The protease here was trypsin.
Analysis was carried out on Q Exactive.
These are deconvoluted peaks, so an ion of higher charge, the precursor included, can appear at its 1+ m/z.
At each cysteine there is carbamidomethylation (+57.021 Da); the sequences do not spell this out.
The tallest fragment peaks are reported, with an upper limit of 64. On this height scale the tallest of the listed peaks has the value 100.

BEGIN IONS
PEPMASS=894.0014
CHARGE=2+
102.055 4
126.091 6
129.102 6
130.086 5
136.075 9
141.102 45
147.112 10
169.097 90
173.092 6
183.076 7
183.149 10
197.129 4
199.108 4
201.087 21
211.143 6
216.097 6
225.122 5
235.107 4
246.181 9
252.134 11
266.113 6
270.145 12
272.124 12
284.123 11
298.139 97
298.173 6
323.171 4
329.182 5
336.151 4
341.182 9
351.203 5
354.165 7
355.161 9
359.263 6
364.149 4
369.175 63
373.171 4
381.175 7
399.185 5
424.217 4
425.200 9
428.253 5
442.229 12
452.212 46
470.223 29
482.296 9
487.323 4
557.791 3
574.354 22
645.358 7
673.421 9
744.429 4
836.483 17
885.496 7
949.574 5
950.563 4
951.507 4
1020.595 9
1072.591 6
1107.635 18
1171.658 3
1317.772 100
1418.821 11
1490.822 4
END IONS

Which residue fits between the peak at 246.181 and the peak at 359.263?
Spacing 113.082 -> leucine or isoleucine (L/I), residue mass 113.084.

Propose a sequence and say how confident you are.
PAEATPLSALYVSQLVK - firm

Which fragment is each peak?
147.112	y1
246.181	y2
359.263	y3
487.323	y4
574.354	y5
673.421	y6
836.483	y7
949.574	y8
1107.635	y10
1317.772	y12
1418.821	y13
169.097	b2
298.139	b3
369.175	b4
470.223	b5
951.507	b10
129.102	y1-H2O
130.086	y1-NH3
452.212	b5-H2O
141.102	a2
270.145	a3
341.182	a4
442.229	a5
173.092	int. AT
183.076	int. AE-H2O
183.149	int. PL-CO
199.108	int. TP
201.087	int. AE
211.143	int. PL
216.097	int. SQ
272.124	int. AEA
298.173	int. PLS
329.182	int. SQL
373.171	int. AEAT
399.185	int. EATP
482.296	int. PLSAL
645.358	int. PLSALY
102.055	imm E
136.075	imm Y

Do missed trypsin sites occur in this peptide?
None were missed.

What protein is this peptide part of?
Aldehyde dehydrogenase (NAD(P)(+)) (DASC09_052760, A0AAV5QTT3, Saccharomycopsis crataegensis), residues 218 to 234.